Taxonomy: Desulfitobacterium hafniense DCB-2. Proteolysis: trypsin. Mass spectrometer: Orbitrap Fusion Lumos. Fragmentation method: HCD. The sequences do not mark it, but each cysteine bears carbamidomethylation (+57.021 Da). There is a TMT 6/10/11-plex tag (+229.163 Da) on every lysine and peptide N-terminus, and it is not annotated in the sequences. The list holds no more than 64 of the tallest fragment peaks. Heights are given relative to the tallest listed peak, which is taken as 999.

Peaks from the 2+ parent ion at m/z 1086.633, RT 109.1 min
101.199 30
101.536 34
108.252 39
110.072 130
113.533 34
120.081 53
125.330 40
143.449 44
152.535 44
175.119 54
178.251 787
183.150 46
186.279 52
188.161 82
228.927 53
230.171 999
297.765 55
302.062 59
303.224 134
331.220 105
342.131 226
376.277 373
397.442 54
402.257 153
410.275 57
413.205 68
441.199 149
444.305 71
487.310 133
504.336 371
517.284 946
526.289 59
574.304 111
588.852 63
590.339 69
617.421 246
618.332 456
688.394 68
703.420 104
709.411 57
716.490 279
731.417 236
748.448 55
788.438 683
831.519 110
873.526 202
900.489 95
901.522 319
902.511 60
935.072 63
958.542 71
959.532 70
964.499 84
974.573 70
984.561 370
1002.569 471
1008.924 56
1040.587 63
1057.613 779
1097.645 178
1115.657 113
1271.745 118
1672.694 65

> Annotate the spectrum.
m/z 230.171: tag ion
m/z 303.224: a_1
m/z 331.220: b_1
m/z 342.131: int(PED)
m/z 376.277: y_1
m/z 402.257: b_2
m/z 441.199: int(PEDV)
m/z 487.310: y_2-NH3
m/z 504.336: y_2
m/z 517.284: b_3
m/z 590.339: a_4
m/z 617.421: y_3
m/z 618.332: b_4
m/z 703.420: a_5
m/z 716.490: y_4
m/z 731.417: b_5
m/z 788.438: b_6
m/z 831.519: y_5
m/z 873.526: a_7
m/z 901.522: b_7
m/z 974.573: a_8
m/z 984.561: b_8-H2O
m/z 1002.569: b_8
m/z 1040.587: y_7-NH3
m/z 1057.613: y_7
m/z 1097.645: b_9-H2O
m/z 1115.657: b_9
m/z 1271.745: y_9

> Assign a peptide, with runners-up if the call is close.
TADTIGITIPEDVLQK
ID confidence: very strong, 99%
Lower-ranked matches: none found

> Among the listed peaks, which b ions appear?
b1, b2, b3, b4, b5, b6, b7, b8 and b9.

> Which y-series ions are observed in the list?
y1, y2, y3, y4, y5, y7 and y9.

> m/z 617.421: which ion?
m/z 617.421 is assigned as y_3, that is, the last 3 residues (LQK), charge 1+.